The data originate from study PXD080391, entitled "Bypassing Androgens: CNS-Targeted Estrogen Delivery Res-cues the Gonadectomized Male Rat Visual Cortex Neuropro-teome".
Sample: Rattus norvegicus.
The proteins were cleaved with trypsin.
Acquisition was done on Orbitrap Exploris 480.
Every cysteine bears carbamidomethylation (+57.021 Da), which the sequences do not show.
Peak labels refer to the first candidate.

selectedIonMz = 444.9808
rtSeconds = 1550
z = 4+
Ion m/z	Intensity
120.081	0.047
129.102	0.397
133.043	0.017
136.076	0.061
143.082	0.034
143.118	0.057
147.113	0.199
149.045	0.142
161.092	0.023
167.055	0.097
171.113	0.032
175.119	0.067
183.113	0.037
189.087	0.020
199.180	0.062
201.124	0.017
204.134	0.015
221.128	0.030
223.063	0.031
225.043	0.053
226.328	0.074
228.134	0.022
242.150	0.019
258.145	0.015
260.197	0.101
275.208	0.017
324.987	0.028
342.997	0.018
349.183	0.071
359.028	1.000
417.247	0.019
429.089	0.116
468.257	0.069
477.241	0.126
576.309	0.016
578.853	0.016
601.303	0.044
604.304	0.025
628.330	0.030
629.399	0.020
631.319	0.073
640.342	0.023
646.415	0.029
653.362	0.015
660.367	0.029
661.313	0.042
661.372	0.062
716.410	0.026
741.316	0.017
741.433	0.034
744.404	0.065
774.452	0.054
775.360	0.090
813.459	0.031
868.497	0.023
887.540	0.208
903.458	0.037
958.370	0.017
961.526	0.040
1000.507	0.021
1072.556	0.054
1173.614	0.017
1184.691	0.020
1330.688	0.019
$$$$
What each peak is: y1 +R = 175.119, y3 +SS = 349.183, y4 +Q = 477.241, y5 +V = 576.309, b7 = 813.459, b9 +MQ = 1072.556, b10^2+ +E = 601.303, b2-NH3 = 183.113
First choice: KALSRQEMQEVQSSR
Assignment confidence: 90%
Elemental formula: C71H125N25O26S; Calculated monoisotopic mass: 1775.8948 Da; Share of listed intensity explained: 10%; Bonds covered: 6 of 14; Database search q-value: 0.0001; Taxon: Rattus norvegicus; Precursor neutral mass: 1775.894 Da; Residues whose order the peaks leave open: K1-E7, M8-Q9